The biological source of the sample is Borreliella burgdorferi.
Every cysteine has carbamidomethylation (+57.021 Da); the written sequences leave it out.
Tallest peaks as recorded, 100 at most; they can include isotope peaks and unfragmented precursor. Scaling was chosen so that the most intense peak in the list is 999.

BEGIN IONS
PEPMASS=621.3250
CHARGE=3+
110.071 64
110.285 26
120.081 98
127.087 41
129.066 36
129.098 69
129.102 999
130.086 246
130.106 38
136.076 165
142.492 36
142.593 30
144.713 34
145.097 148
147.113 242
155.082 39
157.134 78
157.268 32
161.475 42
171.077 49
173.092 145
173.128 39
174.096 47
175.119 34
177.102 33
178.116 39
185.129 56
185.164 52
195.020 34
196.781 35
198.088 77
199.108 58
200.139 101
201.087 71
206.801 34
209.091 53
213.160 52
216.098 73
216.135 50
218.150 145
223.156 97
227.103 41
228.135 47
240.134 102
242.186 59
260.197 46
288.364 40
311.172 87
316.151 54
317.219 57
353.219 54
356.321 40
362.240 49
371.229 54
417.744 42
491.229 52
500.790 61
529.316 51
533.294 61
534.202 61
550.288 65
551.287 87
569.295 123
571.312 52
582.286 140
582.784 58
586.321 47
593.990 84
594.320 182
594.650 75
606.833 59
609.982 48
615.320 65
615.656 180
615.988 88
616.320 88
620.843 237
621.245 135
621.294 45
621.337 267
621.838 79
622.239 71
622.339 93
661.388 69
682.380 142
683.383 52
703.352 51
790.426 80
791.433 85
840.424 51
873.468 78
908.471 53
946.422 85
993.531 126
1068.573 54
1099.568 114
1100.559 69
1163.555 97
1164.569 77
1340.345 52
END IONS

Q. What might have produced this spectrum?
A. QSIKELPEM(ox)EKSEVAK
Match probability: 0.99
Runners-up: none found

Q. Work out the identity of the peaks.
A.
| m/z | ion |
|---|---|
| 129.102 | y1-H2O |
| 130.086 | y1-NH3 |
| 130.106 | y1-H2O M+1 |
| 147.113 | y1 |
| 198.088 | b2-H2O |
| 200.139 | y2-H2O |
| 216.098 | b2 |
| 218.150 | y2 |
| 311.172 | b3-H2O |
| 316.151 | SEV internal |
| 317.219 | y3 |
| 353.219 | IKE-H2O internal |
| 371.229 | IKE internal |
| 533.294 | y5 |
| 550.288 | y10-CH4SO(2+) |
| 569.295 | b5-NH3 |
| 582.286 | y10(2+) |
| 582.784 | y10(2+) M+1 |
| 586.321 | b5 |
| 615.320 | p-H2O(3+) |
| 615.656 | p-NH3(3+) |
| 615.988 | p-NH3(3+) M+1 |
| 616.320 | p-NH3(3+) M+2 |
| 661.388 | y6 |
| 682.380 | b6-NH3 |
| 683.383 | b6-NH3 M+1 |
| 703.352 | y12(2+) |
| 790.426 | y7 |
| 873.468 | y8-CH4SO |
| 908.471 | b8-NH3 |
| 1099.568 | y10-CH4SO |
| 1100.559 | y10-CH4SO M+1 |
| 1163.555 | y10 |
| 1164.569 | y10 M+1 |

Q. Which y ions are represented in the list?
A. y1, y2, y3, y5, y6, y7, y10 and y12.

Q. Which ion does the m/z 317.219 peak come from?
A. The ion y3 gives the peak at m/z 317.219; it corresponds to the last 3 residues (VAK), charge 1+.

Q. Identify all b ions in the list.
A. b2 and b5.